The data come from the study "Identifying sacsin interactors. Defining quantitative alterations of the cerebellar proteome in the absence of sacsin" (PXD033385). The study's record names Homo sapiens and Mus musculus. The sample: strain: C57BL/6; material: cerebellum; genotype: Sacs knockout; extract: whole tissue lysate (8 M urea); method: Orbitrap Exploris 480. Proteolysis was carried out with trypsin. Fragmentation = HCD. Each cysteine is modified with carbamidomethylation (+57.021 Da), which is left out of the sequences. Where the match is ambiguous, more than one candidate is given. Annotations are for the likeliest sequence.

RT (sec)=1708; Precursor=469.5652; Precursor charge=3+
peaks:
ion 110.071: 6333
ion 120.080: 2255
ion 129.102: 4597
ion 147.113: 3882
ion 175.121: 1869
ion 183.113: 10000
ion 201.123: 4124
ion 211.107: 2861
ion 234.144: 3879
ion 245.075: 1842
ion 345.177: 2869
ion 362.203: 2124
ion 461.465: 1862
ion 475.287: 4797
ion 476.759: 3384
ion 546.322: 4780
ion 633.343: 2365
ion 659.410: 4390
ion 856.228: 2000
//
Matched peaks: y1-H2O = 129.102; y1 = 147.113; a2 = 201.123; b2-H2O = 211.107; y2 = 234.144; int. DE = 245.075; y3-NH3 = 345.177; y3 = 362.203; y4 = 475.287; y5 = 546.322; y6 = 659.410
Best match: EVDEQM[+15.9949]LAIQSK (near certain, 99%)
Modified residues: oxidation on M6; Chemical formula: C58H99N15O23S; Calculated monoisotopic mass: 1405.6759 Da; Explained intensity: 57%; Measured neutral mass: 1405.674 Da; Order taken from the database: E1-M6